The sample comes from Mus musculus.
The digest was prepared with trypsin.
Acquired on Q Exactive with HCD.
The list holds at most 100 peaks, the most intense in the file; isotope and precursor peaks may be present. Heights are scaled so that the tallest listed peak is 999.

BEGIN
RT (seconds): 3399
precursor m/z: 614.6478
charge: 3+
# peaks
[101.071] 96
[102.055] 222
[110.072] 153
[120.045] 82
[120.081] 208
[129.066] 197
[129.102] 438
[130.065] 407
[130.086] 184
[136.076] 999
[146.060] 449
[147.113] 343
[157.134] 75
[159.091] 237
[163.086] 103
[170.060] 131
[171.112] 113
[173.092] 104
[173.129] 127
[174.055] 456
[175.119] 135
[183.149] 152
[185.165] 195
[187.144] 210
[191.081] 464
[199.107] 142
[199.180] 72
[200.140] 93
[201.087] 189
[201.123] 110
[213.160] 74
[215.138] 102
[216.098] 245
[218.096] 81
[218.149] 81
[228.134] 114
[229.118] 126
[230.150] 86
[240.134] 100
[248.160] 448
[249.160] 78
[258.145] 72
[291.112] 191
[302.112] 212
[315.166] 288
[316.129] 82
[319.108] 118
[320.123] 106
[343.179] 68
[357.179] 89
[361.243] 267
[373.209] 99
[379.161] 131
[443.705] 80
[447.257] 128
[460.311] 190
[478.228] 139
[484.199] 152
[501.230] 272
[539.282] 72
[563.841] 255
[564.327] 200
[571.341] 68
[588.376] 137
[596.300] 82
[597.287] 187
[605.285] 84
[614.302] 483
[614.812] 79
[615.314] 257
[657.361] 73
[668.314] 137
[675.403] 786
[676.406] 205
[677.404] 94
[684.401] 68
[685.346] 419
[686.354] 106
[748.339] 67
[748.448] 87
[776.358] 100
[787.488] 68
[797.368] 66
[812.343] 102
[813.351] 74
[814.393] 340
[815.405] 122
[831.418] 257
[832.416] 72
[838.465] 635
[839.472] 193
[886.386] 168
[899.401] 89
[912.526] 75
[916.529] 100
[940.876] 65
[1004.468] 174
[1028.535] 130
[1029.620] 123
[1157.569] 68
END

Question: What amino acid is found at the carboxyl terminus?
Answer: That is lysine (K).

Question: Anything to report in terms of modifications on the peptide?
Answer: Yes, modified as follows: oxidation to kynurenine on W8.

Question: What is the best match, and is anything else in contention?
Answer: KEENLAEW[Trp->Kynurenin]YSQVITK, 0.90

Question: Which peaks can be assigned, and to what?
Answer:
ion	m/z
imm Q	101.07
imm E	102.06
y1-H2O	129.10
y1-NH3	130.09
imm Y	136.08
y1	147.11
imm W	159.09
a2	230.15
b2-H2O	240.13
y2	248.16
y2 isotope	249.16
b2	258.15
int SQV	315.17
b6++	343.18
int ENL	357.18
y3	361.24
int YSQ	379.16
y4	460.31
int YSQV	478.23
b4-NH3	484.20
b4	501.23
y5-NH3	571.34
y5	588.38
b5-H2O	596.30
b5-NH3	597.29
y6	675.40
y6 isotope	676.41
y6 2nd isotope	677.40
b6	685.35
b6 isotope	686.35
b7-NH3	797.37
b7	814.39
y7	838.47
y7 isotope	839.47
b8	1004.47
y8	1028.54

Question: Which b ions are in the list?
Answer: b2, b4, b6, b7 and b8.

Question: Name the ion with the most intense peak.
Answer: The annotation at m/z 136.076 is imm Y, which stands for the immonium ion of tyrosine.

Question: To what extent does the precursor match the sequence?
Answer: Using the theoretical m/z of 614.6475, one obtains an error of +0.5 ppm.